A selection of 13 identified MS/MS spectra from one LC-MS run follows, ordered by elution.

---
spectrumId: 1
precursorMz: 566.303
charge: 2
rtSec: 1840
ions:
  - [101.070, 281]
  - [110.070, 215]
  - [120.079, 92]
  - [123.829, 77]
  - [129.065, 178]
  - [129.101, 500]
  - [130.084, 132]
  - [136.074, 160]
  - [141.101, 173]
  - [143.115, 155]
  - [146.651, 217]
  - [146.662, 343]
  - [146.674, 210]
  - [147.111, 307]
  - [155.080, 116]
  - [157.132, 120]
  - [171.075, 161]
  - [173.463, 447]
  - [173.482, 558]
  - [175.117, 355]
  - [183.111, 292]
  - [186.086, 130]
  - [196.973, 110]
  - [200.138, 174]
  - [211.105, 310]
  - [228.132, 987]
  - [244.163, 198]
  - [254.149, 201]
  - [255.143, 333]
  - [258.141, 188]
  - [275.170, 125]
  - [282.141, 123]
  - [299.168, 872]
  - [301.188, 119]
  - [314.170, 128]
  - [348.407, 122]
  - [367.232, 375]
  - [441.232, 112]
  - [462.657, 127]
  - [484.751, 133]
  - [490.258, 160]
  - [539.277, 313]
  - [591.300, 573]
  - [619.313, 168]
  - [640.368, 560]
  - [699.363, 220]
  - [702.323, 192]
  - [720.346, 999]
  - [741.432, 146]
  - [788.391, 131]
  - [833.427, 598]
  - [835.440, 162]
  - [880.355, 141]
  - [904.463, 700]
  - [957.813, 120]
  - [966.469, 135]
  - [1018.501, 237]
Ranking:
* LNALETSQQK: confident, 99%
Observed mass: 1130.591 Da
Ions assigned: imm. Q 101.070; y1-H2O 129.101; y1-NH3 130.084; y1 147.111; int NA 186.086; a2 200.138; b2-NH3 211.105; b2 228.132; y2-NH3 258.141; y2 275.170; b3-NH3 282.141; b3 299.168; int ALE 314.170; y4 490.258; y5 591.300; y6 720.346; y7 833.427; y8 904.463; y9 1018.501

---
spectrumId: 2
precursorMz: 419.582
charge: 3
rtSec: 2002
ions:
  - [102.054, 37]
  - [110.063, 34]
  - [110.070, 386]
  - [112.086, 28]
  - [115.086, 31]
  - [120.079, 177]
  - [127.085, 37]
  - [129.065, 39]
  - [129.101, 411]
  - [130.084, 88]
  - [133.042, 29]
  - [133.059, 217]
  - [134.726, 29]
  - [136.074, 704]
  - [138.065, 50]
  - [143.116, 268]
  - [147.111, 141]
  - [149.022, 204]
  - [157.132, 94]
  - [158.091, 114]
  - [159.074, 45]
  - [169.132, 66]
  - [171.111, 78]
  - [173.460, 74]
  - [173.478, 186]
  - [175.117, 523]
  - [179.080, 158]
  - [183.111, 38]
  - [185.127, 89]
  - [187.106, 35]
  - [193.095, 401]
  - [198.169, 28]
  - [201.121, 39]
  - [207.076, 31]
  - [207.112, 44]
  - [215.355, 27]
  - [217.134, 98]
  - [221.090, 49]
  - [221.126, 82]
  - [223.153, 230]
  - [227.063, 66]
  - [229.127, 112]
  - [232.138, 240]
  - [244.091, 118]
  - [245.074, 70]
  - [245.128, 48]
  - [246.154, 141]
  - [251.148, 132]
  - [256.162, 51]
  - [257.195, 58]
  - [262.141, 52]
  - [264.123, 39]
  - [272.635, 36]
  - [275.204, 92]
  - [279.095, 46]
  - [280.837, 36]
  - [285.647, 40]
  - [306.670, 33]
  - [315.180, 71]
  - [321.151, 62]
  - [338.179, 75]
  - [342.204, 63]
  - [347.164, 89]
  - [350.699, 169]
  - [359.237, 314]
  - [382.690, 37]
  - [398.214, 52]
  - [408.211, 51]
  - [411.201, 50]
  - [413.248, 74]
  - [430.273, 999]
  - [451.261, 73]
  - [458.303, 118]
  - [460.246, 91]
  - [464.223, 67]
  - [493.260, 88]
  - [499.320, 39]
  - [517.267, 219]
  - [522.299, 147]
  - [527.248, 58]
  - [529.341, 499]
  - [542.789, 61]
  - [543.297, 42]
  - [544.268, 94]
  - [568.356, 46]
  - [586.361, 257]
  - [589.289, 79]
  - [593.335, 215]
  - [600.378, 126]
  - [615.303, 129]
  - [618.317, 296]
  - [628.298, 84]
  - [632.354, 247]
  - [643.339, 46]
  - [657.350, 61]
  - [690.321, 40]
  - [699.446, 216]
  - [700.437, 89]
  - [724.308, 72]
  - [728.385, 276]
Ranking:
* KKDGDLAVALAR: confident, 99%
Observed mass: 1255.724 Da
Ions assigned: imm. R-NH3 112.086; b2(2+) 129.101; y1-NH3 158.091; y1 175.117; y2-NH3 229.127; y2 246.154; int ALA 256.162; b2 257.195; b5-NH3(2+) 264.123; b5(2+) 272.635; y3 359.237; y4-NH3 413.248; y4 430.273; y5 529.341; b5 544.268; y6 600.378; b6 657.350; b7 728.385
Probably mixed in: GYTGLDGR, charge 2, m/z 419.71; its peaks: b2 221.090; y2 232.138; y3 347.164; y4 460.246; y5 517.267; y6 618.317

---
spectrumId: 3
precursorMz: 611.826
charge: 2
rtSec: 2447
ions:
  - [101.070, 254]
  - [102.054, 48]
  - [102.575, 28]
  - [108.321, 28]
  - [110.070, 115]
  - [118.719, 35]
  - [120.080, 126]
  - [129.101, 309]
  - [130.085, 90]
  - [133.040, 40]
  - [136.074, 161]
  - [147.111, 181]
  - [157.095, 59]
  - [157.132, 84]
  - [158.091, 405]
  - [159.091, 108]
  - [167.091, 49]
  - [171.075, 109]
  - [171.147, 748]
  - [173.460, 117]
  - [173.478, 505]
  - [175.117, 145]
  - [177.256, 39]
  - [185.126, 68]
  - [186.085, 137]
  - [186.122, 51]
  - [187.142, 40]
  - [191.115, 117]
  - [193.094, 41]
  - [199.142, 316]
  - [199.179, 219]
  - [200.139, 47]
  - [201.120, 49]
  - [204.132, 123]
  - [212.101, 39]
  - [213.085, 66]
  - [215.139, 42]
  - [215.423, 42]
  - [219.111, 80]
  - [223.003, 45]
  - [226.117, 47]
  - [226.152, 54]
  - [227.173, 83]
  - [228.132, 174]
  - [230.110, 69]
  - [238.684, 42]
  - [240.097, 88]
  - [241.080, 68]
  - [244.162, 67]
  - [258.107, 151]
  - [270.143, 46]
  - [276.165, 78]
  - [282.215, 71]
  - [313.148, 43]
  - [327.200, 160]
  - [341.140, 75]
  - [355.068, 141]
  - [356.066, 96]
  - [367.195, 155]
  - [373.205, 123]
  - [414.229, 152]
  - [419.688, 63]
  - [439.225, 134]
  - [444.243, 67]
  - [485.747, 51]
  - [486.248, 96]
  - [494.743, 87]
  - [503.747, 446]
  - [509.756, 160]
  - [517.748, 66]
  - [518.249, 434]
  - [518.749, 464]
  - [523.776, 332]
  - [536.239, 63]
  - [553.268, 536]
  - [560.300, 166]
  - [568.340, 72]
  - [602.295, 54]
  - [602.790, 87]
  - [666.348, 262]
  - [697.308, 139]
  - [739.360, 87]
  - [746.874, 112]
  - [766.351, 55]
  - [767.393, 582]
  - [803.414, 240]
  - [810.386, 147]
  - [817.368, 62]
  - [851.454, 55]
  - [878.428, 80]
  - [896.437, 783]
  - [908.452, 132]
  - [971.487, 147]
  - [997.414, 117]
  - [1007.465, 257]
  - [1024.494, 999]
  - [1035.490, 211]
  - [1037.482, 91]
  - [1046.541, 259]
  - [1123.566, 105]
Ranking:
* VVQETINYTR: confident, 99%
Observed mass: 1221.637 Da
Ions assigned: imm. Q 101.070; imm. E 102.054; imm. Y 136.074; y1-NH3 158.091; a2 171.147; y1 175.117; int TI-CO 187.142; b2 199.142; int VQ-CO 200.139; int TI 215.139; int VQ 228.132; int QE-CO 230.110; int QE-H2O 240.097; int QE 258.107; y2 276.165; b3 327.200; y3 439.225; y8-H2O(2+) 503.747; y4-NH3 536.239; y4 553.268; y5 666.348; y6 767.393; y7-H2O 878.428; y7 896.437; y8-NH3 1007.465; y8 1024.494; y9 1123.566

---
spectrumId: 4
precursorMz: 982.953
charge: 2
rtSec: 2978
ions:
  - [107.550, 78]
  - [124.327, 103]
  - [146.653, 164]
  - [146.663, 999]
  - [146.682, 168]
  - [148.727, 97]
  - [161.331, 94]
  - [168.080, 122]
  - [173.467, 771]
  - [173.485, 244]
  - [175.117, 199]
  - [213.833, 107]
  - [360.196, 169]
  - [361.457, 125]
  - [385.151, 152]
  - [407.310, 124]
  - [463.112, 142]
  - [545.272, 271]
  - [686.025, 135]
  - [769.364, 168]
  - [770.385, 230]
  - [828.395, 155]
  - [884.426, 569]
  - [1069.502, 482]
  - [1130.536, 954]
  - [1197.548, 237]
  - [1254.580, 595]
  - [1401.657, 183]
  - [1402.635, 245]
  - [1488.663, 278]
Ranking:
* GNFGTSFGGAGQGGPGAGGANAR: probable, 90%
Observed mass: 1963.891 Da
Ions assigned: y1 175.117; y3 360.196; y6 545.272; y9 770.385; y11 884.426; y13 1069.502; y15 1197.548; y16 1254.580; y17 1401.657; y18 1488.663

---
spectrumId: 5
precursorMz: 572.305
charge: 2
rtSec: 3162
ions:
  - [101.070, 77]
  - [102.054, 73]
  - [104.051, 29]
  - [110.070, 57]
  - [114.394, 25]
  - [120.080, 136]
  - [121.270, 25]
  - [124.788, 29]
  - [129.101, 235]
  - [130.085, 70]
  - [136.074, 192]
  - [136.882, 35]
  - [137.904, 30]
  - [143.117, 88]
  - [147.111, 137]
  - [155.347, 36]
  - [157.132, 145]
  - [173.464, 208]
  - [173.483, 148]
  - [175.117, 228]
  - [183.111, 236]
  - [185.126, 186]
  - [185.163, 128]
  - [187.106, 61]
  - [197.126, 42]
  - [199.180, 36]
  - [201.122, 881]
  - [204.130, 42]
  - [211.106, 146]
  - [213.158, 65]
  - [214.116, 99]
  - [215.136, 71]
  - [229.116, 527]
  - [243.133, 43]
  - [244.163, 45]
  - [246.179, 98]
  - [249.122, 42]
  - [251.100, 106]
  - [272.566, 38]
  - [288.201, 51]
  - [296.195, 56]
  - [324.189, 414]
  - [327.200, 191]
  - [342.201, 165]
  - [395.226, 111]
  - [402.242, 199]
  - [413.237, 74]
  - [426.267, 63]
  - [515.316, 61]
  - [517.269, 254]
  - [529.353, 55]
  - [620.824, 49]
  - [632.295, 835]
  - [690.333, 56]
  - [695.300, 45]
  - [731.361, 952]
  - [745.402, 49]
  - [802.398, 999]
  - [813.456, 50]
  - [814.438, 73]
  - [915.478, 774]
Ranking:
* EVLAVDDNIR: confident, 99%
Observed mass: 1142.595 Da
Ions assigned: a1 102.054; int LA-CO 157.132; y1 175.117; int LA 185.126; int VL-CO 185.163; a2 201.122; b2-H2O 211.106; int VL 213.158; b2 229.116; y2 288.201; b3-H2O 324.189; b3 342.201; b4-H2O 395.226; y3 402.242; b4 413.237; y4 517.269; y5 632.295; y6 731.361; y7 802.398; y8 915.478

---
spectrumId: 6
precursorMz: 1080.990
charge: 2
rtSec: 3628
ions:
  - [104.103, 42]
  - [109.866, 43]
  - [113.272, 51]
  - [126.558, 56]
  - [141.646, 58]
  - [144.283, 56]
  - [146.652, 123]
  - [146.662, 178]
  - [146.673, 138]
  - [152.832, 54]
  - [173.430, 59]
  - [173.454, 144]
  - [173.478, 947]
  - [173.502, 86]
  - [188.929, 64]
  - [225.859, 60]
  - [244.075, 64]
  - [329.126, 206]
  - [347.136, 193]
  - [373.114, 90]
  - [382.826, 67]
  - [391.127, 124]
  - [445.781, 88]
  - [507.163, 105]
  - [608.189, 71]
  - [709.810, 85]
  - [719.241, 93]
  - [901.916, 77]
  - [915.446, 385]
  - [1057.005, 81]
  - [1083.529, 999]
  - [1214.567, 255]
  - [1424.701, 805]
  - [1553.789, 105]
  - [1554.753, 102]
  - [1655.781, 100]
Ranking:
* C(cam)SVC(cam)TEPIMPAPGQEETVR: probable, 90%
Observed mass: 2159.965 Da
Ions assigned: b3-H2O 329.126; b3 347.136; b4 507.163; b6-H2O 719.241; y8 915.446; y10 1083.529; y11 1214.567; y13 1424.701

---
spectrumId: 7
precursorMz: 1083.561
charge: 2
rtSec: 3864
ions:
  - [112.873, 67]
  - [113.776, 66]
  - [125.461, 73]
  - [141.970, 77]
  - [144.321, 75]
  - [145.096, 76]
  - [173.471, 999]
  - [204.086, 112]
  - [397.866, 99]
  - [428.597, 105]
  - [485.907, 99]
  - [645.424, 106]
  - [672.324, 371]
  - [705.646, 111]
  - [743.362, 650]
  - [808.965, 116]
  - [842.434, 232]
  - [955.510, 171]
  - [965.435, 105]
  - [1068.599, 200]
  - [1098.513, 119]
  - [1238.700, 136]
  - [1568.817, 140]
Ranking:
* AGAQQAASENGIIIVAPDTSPR: probable, 90%
Observed mass: 2165.107 Da
Ions assigned: y6 672.324; y7 743.362; y8 842.434; y9 955.510; y10 1068.599; b12 1098.513; y12 1238.700; y15 1568.817

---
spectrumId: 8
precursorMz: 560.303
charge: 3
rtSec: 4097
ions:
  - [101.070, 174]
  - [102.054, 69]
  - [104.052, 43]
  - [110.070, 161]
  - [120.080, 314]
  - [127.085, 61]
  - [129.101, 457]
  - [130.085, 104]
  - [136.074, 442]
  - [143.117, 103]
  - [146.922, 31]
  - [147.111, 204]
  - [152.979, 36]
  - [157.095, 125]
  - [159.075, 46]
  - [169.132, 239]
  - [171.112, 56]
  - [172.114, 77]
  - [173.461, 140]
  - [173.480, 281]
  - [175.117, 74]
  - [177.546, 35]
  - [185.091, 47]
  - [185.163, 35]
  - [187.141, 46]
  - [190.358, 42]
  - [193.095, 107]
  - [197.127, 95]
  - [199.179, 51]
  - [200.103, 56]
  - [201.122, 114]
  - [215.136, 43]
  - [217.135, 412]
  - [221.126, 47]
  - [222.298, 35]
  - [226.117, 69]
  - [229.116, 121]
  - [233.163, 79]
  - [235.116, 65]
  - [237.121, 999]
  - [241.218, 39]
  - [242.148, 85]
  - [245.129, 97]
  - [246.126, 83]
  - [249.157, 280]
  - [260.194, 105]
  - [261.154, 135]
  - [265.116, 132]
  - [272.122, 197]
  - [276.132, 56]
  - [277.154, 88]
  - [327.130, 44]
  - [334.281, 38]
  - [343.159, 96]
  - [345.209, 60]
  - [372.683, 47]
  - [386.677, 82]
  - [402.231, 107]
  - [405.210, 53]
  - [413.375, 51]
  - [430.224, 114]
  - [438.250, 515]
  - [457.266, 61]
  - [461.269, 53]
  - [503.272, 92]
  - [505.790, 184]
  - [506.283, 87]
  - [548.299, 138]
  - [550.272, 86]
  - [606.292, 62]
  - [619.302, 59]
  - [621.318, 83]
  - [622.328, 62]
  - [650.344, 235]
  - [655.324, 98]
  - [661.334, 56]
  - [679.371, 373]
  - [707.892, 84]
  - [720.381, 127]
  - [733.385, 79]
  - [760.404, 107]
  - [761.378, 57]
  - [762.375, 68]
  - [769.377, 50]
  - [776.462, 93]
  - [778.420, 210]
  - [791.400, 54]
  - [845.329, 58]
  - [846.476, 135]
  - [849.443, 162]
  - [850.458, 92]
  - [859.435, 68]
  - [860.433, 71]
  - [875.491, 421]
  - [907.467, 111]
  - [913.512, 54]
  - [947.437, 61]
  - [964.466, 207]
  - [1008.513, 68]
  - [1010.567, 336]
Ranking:
* TYYIQPHLNAAFLK: probable, 90%
Observed mass: 1677.887 Da
Ions assigned: imm. Q 101.070; imm. H 110.070; imm. F 120.080; y1-H2O 129.101; y1-NH3 130.085; imm. Y 136.074; y1 147.111; a2 237.121; y2 260.194; b2 265.116; int YIQ 405.210; y8(2+) 457.266; y4-NH3 461.269; y9(2+) 505.790; y12(2+) 707.892; y7 776.462; y8 913.512; y9 1010.567

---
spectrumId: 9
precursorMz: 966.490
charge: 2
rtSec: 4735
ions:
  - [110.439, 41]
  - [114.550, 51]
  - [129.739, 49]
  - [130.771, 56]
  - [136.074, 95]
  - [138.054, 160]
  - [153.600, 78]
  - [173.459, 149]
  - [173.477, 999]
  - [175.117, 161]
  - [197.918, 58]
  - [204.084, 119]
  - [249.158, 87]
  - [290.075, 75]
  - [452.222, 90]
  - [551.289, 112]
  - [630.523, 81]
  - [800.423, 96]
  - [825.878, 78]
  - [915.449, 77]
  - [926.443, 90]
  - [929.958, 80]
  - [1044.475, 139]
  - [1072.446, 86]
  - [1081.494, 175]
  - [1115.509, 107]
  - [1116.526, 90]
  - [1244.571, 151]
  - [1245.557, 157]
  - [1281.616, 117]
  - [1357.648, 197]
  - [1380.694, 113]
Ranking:
* YLQGILEAEDGGISPVDR: probable, 90%
Observed mass: 1930.965 Da
Ions assigned: imm. Y 136.074; y1 175.117; a2 249.158; y8 800.423; y9 915.449; y10 1044.475; b10-NH3 1115.509; y12 1244.571; y13 1357.648

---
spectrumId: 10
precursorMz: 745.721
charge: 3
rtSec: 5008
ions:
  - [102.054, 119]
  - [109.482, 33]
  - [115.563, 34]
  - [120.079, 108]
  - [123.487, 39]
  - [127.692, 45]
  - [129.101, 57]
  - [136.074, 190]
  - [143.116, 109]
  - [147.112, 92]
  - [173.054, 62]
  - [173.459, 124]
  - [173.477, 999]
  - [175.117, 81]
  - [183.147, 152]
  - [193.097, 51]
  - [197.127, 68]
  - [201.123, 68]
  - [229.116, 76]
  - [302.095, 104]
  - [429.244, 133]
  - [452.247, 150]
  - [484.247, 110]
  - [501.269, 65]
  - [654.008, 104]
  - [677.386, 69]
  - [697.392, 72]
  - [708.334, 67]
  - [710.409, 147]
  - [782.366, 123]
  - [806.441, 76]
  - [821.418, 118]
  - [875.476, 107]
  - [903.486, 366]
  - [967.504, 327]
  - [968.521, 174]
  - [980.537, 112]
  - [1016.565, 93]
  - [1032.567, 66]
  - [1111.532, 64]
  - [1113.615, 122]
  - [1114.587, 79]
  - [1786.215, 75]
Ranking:
* DGEPVIC(cam)HTLPLPEGFQVVK: probable, 90%
Observed mass: 2234.141 Da
Ions assigned: imm. E 102.054; imm. F 120.079; y1-H2O 129.101; y1 147.112; b2 173.054; b3 302.095; y8(2+) 452.247; y6 677.386; y7 806.441; y8 903.486; y9 1016.565; y10 1113.615

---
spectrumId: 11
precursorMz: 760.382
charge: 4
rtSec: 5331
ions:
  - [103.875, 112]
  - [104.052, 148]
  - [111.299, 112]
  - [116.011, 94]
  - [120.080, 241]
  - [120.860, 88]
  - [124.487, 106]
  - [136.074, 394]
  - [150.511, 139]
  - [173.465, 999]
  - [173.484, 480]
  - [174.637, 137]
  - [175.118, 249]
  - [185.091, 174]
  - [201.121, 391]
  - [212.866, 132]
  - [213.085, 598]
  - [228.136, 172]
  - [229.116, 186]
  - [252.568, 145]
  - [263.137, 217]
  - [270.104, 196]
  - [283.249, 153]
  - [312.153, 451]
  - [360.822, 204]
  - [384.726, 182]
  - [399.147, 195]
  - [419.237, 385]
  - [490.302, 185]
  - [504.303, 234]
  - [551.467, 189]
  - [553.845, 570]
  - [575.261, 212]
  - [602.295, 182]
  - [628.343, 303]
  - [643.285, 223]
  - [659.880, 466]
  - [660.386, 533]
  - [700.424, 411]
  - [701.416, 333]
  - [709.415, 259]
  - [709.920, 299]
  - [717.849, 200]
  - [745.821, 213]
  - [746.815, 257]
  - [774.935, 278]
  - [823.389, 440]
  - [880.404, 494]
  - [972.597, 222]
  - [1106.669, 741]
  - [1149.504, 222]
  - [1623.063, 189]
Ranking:
* RPPVHLPPLVPDVMPDEGPDGPFC(cam)PFR: probable, 90%
Observed mass: 3037.499 Da
Ions assigned: imm. M 104.052; imm. F 120.080; y1 175.118; int VPD 312.153; int PDEG 399.147; y3 419.237; b9(2+) 504.303; b10(2+) 553.845; y10(2+) 575.261; b12(2+) 659.880; b12(2+)+i 660.386; b6 700.424; b13(2+) 709.415; b13(2+)+i 709.920; y13(2+) 745.821; b14(2+) 774.935; y6 823.389; y7 880.404; b10 1106.669; y10 1149.504

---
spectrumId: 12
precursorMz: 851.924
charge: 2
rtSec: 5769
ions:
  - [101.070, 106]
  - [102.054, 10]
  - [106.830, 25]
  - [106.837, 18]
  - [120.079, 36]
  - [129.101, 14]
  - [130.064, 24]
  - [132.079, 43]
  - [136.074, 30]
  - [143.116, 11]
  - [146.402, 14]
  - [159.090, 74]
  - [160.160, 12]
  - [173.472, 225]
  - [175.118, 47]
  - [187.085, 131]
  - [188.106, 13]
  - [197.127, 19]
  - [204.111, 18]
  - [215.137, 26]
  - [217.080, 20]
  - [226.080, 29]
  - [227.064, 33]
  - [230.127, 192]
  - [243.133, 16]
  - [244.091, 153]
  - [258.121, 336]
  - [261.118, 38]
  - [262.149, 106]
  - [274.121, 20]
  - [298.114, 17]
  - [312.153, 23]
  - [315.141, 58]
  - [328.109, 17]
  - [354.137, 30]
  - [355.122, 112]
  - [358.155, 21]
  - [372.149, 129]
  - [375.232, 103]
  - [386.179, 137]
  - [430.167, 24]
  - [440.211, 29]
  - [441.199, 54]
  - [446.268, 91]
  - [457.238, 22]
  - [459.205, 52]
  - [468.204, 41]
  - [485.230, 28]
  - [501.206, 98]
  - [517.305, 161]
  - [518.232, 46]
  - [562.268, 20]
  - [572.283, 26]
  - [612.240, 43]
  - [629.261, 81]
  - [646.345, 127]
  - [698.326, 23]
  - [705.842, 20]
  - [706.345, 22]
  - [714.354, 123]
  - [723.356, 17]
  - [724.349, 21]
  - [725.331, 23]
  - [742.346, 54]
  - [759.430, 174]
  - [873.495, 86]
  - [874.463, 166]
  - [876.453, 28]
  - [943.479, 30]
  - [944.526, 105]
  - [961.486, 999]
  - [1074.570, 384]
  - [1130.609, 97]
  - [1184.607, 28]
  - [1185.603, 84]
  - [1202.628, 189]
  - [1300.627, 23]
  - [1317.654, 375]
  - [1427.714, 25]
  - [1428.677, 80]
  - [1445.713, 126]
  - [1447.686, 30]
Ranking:
* AWQDQISDLEAALSR: confident, 99%
Observed mass: 1701.833 Da
Ions assigned: imm. Q 101.070; imm. E 102.054; imm. W 159.090; y1 175.118; a2 230.127; int QD 244.091; b2 258.121; y2 262.149; int WQ 315.141; int QDQ 372.149; y3 375.232; b3 386.179; int WQD 430.167; y4 446.268; int QDQI 485.230; b4 501.206; y5 517.305; b5-NH3 612.240; b5 629.261; y6 646.345; y13-H2O(2+) 714.354; y13(2+) 723.356; b6 742.346; y7 759.430; y8 874.463; y9-H2O 943.479; y9 961.486; y10 1074.570; y11-H2O 1184.607; y11-NH3 1185.603; y11 1202.628; y12-NH3 1300.627; y12 1317.654; y13-NH3 1428.677; y13 1445.713
Probably mixed in: LEDTLWAGLTDLNIK, charge 2, m/z 851.46; its peaks: b2 243.133; b3 358.155; b4 459.205; y8 873.495; y10 1130.609

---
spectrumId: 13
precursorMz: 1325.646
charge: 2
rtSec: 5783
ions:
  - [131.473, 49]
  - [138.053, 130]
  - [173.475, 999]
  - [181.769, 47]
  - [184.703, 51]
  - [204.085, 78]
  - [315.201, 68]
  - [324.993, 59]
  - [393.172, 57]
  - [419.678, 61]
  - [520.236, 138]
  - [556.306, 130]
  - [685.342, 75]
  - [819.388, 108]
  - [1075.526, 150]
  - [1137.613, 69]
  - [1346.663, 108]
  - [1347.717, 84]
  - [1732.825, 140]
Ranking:
* SADFVVEAVGDDVGTLGFSVEGPSPAK: probable, 90%
Observed mass: 2649.277 Da
Ions assigned: y3 315.201; b5 520.236; y6 556.306; y7 685.342; b8 819.388; y11 1075.526; y18 1732.825

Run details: Biological source: Labeo rohita. Experimental condition: material: intestine tissue; treatment: vehicle (PBS injection); time: 48 hours post infection. The digest was prepared with trypsin. Acquired on Orbitrap Fusion with HCD.